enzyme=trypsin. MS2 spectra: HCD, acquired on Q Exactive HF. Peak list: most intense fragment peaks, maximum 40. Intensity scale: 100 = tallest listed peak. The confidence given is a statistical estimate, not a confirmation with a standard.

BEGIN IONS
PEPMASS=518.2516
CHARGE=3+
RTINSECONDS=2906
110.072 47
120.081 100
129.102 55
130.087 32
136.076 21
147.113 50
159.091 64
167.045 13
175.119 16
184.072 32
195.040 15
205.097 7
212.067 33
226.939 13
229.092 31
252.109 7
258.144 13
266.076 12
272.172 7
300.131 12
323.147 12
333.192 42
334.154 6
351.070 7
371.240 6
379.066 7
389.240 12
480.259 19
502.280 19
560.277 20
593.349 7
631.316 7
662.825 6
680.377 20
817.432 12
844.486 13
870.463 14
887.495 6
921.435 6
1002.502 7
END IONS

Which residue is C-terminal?
Lysine (K)

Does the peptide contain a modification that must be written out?
No, none.

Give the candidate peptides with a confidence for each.
NNAGGHANHSLFWK (99%)

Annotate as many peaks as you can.
120.08 [imm F], 159.09 [imm W], 129.10 [y1-H2O], 147.11 [y1], 110.07 [imm H], 333.19 [y2], 212.07 [b2-NH3], 130.09 [y1-NH3], 229.09 [b2], 680.38 [y5], 480.26 [y3], 323.15 [int. HAN], 300.13 [b3], 817.43 [y6], 593.35 [y4], 252.11 [int. NH], 1002.50 [y8], 662.83 [y12++], 334.15 [int. FW]